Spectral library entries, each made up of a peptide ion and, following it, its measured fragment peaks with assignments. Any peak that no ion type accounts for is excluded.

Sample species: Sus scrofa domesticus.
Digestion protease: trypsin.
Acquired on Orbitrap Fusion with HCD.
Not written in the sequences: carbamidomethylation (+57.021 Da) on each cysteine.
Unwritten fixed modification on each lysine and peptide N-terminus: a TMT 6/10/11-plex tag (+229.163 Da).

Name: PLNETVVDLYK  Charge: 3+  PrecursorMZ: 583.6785
  <102.055, 5> = Imm-E
  <136.075, 20> = Imm-Y
  <201.123, 16> = TV internal
  <215.102, 7> = VD internal
  <230.170, 60> = intact tag
  <376.275, 100> = y1
  <412.312, 9> = a2
  <440.307, 31> = b2
  <539.339, 94> = y2
  <554.349, 38> = b3
  <652.423, 31> = y3
  <655.398, 13> = a4
  <683.391, 46> = b4
  <756.445, 11> = a5
  <766.429, 54> = b5-H2O
  <767.443, 55> = y4
  <784.439, 73> = b5
  <855.512, 10> = a6
  <865.498, 10> = b6-H2O
  <866.513, 19> = y5
  <883.507, 34> = b6
  <982.577, 4> = b7
  <1097.601, 24> = b8
P(correct): 0.99